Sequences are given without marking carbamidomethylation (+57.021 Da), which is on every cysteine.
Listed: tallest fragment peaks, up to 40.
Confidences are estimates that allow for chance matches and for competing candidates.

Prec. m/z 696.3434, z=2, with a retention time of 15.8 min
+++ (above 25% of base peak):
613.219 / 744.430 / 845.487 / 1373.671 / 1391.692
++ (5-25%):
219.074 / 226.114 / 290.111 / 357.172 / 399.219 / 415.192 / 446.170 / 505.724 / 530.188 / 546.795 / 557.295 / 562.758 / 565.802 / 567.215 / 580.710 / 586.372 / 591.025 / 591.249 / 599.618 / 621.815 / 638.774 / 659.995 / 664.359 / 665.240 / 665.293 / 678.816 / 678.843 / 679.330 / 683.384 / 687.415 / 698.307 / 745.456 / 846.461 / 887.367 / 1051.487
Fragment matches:
- y6+, 586.372
- y7+ +T, 687.415
- y8+ +G, 744.430
- y9+ +T, 845.487
- b3+ +QDW[Oxidation], 446.170
- y11-H2O++, 565.802
- b4-NH3+, 530.188
- parent+, 1391.692
First choice: QDW[Oxidation]TTGTLALGGR (confidence 0.40) or something else (confidence 0.60)
Neutral mass: 1390.672 Da

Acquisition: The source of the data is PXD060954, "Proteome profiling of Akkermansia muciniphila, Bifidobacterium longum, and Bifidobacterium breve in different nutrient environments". The sample is from Akkermansia muciniphila ATCC BAA-835. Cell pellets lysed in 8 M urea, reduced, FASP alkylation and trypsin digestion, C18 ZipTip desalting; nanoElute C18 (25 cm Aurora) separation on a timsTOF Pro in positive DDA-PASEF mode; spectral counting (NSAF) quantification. Recorded for this sample: strain: ATCC BAA-835; treatment: monoculture; medium: BHI base medium; material: cell pellet; time: 24 h. Digestion enzyme: trypsin. Acquired on timsTOF Pro.